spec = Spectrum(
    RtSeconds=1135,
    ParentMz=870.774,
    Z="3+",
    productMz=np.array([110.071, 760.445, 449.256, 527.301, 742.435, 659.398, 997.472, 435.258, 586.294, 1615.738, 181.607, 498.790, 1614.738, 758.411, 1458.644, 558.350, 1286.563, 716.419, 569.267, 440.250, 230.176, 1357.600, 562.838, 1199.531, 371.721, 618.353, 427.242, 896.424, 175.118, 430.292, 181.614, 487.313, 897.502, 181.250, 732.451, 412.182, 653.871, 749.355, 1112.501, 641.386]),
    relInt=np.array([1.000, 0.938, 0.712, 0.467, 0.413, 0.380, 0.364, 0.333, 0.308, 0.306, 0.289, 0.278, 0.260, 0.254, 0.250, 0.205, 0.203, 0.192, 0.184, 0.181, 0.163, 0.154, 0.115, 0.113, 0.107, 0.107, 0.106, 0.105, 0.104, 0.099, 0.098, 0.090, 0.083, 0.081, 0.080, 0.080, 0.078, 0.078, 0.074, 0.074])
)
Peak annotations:
175.118 → y1
586.294 → y5
749.355 → y6
896.424 → y7
997.472 → y8
1112.501 → y9
1199.531 → y10
1286.563 → y11
1357.600 → y12
1458.644 → y13
1614.738 → y15
430.292 → b2
487.313 → b3
558.350 → b4
659.398 → b5
760.445 → b6
897.502 → b7
449.256 → b7(2+)
498.790 → b8(2+)
527.301 → b9(2+)
569.267 → y5-17
641.386 → b5-18
742.435 → b6-18
440.250 → b7-18(2+)
618.353 → b11-18(2+)
653.871 → b12-18(2+)
412.182 → internal PGQE
110.071 → imm. H
1615.738 → y15 13C
Assignment: [TMT6plex]-SIGATTHVGVTASSDTFYPGQER 99%
PTMs: a TMT 6/10/11-plex tag on the N-terminus; Formula: C110[13C]4H177N30[15N]O39; Calculated mass: 2609.2924 Da; Explained intensity: 81%; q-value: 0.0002; Precursor neutral mass: 2609.300 Da

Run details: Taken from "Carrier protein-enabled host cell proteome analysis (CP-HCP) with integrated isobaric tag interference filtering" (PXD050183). Source organism: Escherichia coli. Experimental condition: strain: DH5-alpha; material: cell lysate digest; medium: LB broth. Proteolysis was carried out with trypsin. Mass spectrometer Orbitrap Fusion, fragmentation HCD.